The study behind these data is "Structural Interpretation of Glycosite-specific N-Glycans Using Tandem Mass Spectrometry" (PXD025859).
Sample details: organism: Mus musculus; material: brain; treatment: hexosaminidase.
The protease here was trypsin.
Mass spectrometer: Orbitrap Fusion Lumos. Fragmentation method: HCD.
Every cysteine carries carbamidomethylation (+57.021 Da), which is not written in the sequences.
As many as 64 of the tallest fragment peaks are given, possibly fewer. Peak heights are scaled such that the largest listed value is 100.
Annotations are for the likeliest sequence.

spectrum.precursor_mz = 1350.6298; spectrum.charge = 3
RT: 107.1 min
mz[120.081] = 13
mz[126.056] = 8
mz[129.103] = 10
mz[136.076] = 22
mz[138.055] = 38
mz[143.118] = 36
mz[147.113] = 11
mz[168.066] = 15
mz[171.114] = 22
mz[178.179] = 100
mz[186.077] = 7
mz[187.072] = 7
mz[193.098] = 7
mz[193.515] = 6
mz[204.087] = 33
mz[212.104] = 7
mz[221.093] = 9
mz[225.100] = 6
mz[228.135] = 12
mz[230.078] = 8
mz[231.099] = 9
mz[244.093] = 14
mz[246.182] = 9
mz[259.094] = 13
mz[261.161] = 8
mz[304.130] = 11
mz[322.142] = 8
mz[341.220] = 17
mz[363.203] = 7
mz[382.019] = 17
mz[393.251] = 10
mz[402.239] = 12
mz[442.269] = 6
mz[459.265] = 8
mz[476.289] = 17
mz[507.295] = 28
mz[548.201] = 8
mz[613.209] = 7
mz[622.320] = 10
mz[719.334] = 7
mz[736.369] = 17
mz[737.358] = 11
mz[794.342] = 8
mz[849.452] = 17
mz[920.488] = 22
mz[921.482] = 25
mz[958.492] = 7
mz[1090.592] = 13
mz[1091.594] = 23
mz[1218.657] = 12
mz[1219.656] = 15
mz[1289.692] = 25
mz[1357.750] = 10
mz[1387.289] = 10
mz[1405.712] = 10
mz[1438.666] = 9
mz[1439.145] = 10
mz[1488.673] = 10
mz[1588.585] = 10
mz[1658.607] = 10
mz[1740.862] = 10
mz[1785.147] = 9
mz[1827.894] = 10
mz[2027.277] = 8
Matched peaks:
120.081 imm(F)
129.103 y1-H2O+
136.076 imm(Y)
143.118 a2+
147.113 y1+
171.114 b2+
244.093 internal-DAG
246.182 y2+
304.130 internal-GYT-H2O
322.142 internal-GYT
341.220 b4+
393.251 y3+
507.295 y4+
622.320 y5+
719.334 y6-NH3+
736.369 y6+
849.452 y7+
920.488 y8+
1090.592 y10+
1218.657 y12+
1219.656 y12+ M+1
1289.692 y13+
Likeliest peptide: GILGYTEDQVVSCDFNSNSHSSTFDAGAGIALNDNFVK (0.90)
Modifications: only the fixed ones
Formula: C174H261N47O63S
Mass error: +7.2 ppm
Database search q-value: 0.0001
Measured neutral mass: 4048.868 Da